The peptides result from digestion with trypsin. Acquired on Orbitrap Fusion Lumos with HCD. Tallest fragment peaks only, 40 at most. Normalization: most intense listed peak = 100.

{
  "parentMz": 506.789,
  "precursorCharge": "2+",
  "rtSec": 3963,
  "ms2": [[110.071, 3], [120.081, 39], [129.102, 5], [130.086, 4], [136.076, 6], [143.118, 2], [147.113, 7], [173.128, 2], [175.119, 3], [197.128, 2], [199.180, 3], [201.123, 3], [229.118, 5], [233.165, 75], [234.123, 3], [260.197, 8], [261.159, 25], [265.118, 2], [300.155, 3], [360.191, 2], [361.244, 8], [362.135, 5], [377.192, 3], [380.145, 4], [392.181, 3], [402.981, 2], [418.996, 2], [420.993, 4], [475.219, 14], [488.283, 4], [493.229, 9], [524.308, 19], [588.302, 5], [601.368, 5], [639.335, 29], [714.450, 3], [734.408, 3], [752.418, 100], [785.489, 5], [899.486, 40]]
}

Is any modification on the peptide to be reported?
No reportable modification.

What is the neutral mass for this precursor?
The calculation (m/z − 1.00728) × 2 returns 1011.563 Da.

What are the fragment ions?
147.113 (y1), 260.197 (y2), 361.244 (y3), 524.308 (y4), 639.335 (y5), 752.418 (y6), 899.486 (y7), 261.159 (b2), 129.102 (y1-H2O), 130.086 (y1-NH3), 734.408 (y6-H2O), 233.165 (a2), 201.123 (int. LD-CO), 229.118 (int. LD), 265.118 (int. YT), 362.135 (int. DYT-H2O), 380.145 (int. DYT), 392.181 (int. LDY), 493.229 (int. LDYT), 120.081 (immonium F), 136.076 (immonium Y)

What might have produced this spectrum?
LFLDYTIK
Confidence in the match: 99%

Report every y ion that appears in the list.
y1, y2, y3, y4, y5, y6 and y7.